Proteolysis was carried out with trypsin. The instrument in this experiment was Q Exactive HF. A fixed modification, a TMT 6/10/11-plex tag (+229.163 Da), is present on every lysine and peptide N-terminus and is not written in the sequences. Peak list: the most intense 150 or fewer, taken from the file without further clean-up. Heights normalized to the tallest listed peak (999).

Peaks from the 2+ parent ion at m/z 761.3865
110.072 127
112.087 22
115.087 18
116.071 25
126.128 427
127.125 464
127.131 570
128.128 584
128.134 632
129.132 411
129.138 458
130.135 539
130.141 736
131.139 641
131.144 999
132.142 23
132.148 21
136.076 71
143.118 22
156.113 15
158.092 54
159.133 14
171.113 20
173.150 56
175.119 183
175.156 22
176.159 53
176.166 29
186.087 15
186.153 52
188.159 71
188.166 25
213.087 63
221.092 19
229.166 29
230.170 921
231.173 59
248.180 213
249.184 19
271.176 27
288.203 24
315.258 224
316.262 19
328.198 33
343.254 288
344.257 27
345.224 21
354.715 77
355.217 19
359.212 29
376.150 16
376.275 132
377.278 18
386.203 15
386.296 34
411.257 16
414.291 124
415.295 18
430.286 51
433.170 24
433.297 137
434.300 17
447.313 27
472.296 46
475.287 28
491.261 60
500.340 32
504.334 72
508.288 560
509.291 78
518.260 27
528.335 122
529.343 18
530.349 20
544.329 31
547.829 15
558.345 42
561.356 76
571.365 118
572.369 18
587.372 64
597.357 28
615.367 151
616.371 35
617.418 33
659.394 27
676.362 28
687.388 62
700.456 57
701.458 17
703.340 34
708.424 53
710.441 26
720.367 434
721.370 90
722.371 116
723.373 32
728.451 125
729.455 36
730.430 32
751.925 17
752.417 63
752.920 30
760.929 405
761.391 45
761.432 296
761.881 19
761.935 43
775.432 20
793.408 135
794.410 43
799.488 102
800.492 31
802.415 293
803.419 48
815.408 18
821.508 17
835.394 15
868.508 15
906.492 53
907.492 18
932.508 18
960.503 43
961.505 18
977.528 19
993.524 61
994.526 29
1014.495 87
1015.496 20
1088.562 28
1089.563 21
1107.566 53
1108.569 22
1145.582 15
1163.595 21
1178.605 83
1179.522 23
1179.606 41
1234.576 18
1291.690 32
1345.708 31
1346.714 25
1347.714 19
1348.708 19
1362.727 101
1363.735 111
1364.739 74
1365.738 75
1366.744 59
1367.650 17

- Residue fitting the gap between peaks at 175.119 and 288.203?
  A difference of 113.084 is observed; it matches leucine or isoleucine (L/I), residue mass 113.084.

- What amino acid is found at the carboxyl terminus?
  That is arginine (R).

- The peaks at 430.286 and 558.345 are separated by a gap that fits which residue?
  Measured gap 128.059 versus residue mass 128.059: a match to glutamine (Q).

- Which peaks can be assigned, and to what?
  175.119,y1 +R
288.203,y2 +L
345.224,y3 +G
508.288,y4 +Y
720.367,y6 +PD
835.394,y7 +D
1179.522,y10 +SQE
343.254,b1 +L
430.286,b2 +S
558.345,b3 +Q
687.388,b4 +E
802.415,b5 +D
1014.495,b7 +PD
1234.576,b9 +YG
158.092,y1-NH3
271.176,y2-NH3
328.198,y3-NH3
491.261,y4-NH3
703.340,y6-NH3
315.258,a1
530.349,a3
659.394,a4
761.391,prec++
376.150,internal-PDY
433.170,internal-PDYG
112.087,R-NH3 immonium
136.076,Y immonium
230.170,tag ion
126.128,reporter ion
127.125,reporter ion
127.131,reporter ion
128.128,reporter ion
128.134,reporter ion
129.132,reporter ion
129.138,reporter ion
130.135,reporter ion
130.141,reporter ion
131.139,reporter ion
131.144,reporter ion
132.142,reporter ion iso1
132.148,reporter ion iso1
231.173,tag ion iso1
316.262,a1 iso1
344.257,b1 iso1
509.291,y4 iso1
721.370,y6 iso1
803.419,b5 iso1
1015.496,b7 iso1

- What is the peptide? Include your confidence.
  LSQEDPDYGLR (prob. 0.99)

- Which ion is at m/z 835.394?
  The ion y7 accounts for m/z 835.394: the last 7 residues (DPDYGLR), charge 1+.